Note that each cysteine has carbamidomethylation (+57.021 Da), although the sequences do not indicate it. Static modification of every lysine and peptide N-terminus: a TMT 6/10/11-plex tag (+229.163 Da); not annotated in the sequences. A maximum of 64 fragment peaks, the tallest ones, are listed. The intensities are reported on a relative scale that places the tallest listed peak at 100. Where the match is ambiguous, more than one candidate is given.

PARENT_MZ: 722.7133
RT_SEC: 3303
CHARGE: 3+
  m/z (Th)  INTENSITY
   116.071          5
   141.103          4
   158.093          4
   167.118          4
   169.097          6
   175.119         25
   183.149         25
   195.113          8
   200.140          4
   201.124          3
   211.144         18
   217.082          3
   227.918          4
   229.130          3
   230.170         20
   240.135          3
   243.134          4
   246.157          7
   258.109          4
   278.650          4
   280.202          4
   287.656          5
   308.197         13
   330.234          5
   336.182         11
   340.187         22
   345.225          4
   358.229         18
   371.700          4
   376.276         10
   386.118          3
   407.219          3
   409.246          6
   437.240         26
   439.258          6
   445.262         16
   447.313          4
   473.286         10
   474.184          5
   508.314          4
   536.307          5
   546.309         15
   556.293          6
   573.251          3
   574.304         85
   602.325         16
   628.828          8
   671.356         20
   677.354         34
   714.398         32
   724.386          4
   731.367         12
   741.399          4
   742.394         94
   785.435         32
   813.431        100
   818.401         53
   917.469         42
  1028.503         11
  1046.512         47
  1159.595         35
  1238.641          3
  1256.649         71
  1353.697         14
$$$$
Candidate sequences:
- QSEPAAPPLEVSEEQVAR - 0.99
PTMs: only the fixed ones
Elemental formula: C90[13C]4H153N24[15N]O33
Monoisotopic mass: 2165.1167 Da
Bonds covered: 17 of 17
Protein: Ubiquitin-associated domain-containing protein 2 (UBAC2, Q8NBM4)
Position in protein: 295-312
Taxon: Homo sapiens
Observed mass: 2165.118 Da
Order not shown by the fragments: none
Peak identities:
141.103 int(PA-CO)
158.093 y1-NH3
167.118 int(PP-CO)
169.097 int(PA)
175.119 y1
183.149 int(PL-CO)
195.113 int(PP)
211.144 int(PL)
217.082 int(SE)
229.130 y2-NH3
230.170 intact tag
240.135 int(PAA)
243.134 int(LE)
246.157 y2
258.109 int(EQ)
308.197 int(PPL)
330.234 a1
340.187 int(PLE)
345.225 y3
358.229 b1
437.240 int(PPLE)
439.258 int(PLEV)
445.262 b2
473.286 y4
474.184 int(SEEQ)
536.307 int(PPLEV)
546.309 a3
556.293 b3-H2O
574.304 b3
602.325 y5
628.828 y11 2+
671.356 b4
677.354 y12 2+
714.398 a5
724.386 b5-H2O
731.367 y6
742.394 b5
785.435 a6
813.431 b6
818.401 y7
917.469 y8
1028.503 y9-H2O
1046.512 y9
1159.595 y10
1238.641 y11-H2O
1256.649 y11
1353.697 y12

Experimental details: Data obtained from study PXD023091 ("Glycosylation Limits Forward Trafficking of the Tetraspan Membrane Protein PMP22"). This sample is of Homo sapiens origin. Sample conditions: strain: HEK293; material: cell lysate; treatment: anti-myc co-immunoprecipitation (PMP22 bait); extract: anti-myc immunoprecipitate; method: TMT 6-plex, MudPIT LC-MS/MS. Proteins were cut into peptides with trypsin. Fragment ions were generated by HCD.